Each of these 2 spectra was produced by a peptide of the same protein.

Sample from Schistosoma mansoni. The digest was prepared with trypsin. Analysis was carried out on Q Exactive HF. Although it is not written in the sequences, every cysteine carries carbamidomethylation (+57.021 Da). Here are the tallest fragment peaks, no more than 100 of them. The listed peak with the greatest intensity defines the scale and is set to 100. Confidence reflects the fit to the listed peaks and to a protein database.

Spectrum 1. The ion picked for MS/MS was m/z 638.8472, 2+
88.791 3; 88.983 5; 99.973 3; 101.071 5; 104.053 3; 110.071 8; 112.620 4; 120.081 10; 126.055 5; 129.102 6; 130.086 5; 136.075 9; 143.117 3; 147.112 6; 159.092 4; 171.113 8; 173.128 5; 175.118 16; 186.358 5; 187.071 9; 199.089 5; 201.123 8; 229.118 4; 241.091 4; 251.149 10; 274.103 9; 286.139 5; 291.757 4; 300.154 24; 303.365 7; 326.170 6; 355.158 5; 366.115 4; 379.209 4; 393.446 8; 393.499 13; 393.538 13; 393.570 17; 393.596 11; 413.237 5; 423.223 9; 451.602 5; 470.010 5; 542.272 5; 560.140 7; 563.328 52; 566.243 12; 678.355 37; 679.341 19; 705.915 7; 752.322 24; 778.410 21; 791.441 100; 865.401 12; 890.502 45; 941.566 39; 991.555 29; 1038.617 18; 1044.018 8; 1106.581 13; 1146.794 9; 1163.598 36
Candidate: LGDTVIDALGFR
Confidence: near certain
Lower-ranked matches: n/a
Assignments:
175.118,y1+
379.209,y3+
563.328,y5+
678.355,y6+
791.441,y7+
890.502,y8+
991.555,y9+
1106.581,y10+
1163.598,y11+
171.113,b2+
286.139,b3+
143.117,a2+
173.128,int(TV-CO)
201.123,int(TV)
229.118,int(ID)
274.103,int(GDT)
120.081,Imm-F
Likely co-fragmented peptide: DALLLWCQMK/2 at m/z 639.32, with y1+ 147.112, b2+ 187.071, b3+ 300.154, b4+ 413.237, y4+ 566.243, y5+ 752.322, y6+ 865.401

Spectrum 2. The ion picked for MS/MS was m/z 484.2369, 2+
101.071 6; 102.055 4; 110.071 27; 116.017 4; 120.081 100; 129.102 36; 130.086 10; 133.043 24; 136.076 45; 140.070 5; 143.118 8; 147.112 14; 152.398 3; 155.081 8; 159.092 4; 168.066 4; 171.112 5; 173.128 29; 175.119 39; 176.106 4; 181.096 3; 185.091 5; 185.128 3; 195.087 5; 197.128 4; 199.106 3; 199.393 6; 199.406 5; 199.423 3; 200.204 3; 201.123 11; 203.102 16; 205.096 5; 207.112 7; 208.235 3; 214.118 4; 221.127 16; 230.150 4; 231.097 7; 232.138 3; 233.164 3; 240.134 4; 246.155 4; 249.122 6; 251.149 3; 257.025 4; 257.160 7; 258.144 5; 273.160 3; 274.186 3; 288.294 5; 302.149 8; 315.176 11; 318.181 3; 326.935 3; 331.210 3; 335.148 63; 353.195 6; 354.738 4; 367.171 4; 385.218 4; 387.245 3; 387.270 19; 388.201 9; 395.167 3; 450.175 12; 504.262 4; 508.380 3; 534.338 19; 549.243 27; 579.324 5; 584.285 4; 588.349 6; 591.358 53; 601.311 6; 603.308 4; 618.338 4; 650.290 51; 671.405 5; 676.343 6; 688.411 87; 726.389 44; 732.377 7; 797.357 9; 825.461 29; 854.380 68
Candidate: LGFTVDCR
Confidence: near certain
Lower-ranked matches: n/a
Assignments:
175.119,y1+
335.148,y2+
450.175,y3+
549.243,y4+
650.290,y5+
797.357,y6+
854.380,y7+
171.112,b2+
318.181,b3+
143.118,a2+
120.081,Imm-F
133.043,Imm-C(cam)
Likely co-fragmented peptide: KQMVNCPGFLVR/3 at m/z 483.59, with b2+ 257.160, y2+ 274.186, y3+ 387.270, b3+ 388.201, y4+ 534.338, y5+ 591.358, b5+ 601.311, y6+ 688.411

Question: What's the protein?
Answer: Serine/threonine kinase (A0A3Q0KQ72).